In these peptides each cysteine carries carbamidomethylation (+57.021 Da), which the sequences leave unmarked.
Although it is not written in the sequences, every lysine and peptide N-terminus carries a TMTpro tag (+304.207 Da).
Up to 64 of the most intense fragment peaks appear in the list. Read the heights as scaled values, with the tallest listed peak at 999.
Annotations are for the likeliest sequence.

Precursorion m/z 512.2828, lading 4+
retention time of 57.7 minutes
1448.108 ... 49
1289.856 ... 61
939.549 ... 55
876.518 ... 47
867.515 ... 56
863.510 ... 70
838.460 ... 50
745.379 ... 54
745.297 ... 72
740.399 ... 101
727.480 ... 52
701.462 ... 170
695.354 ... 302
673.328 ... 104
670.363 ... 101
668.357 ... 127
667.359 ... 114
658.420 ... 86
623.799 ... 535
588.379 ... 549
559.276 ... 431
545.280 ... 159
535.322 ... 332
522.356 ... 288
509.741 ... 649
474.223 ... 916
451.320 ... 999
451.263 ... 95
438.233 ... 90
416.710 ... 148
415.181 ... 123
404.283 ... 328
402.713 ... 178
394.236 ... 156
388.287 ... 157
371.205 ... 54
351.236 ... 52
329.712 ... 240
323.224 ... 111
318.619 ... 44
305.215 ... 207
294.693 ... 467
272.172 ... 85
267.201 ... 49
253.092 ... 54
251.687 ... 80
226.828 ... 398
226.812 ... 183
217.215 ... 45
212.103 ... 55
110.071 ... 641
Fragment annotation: y1 +K = 451.32, y2 +H = 588.38, y2++ = 294.69, y3 +L = 701.46, y3++ = 351.24, y9+++ = 451.26, b1 +V = 404.28, b2 +M = 535.32, b3 +C = 695.35, b4++ +H = 416.71, b5++ +D = 474.22, b6++ +A = 509.74, b7++ +V = 559.28, b8++ +E = 623.80, b9++ +V = 673.33, a3 = 667.36, int. HD = 253.09, int. DAVE = 415.18, imm H = 110.07, intact tag = 305.22
Top hit: VMCHDAVEVLHK (prob. 99%)
Calculated monoisotopic mass: 2045.1047 Da | Error: -1.3 ppm | Intensity explained: 68% | Bonds covered: 11 of 11 | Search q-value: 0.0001 | Observed mass: 2045.102 Da | Order taken from the database: none

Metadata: The proteins had been digested by trypsin. The mass spectrometer used for acquisition was Orbitrap Fusion Lumos.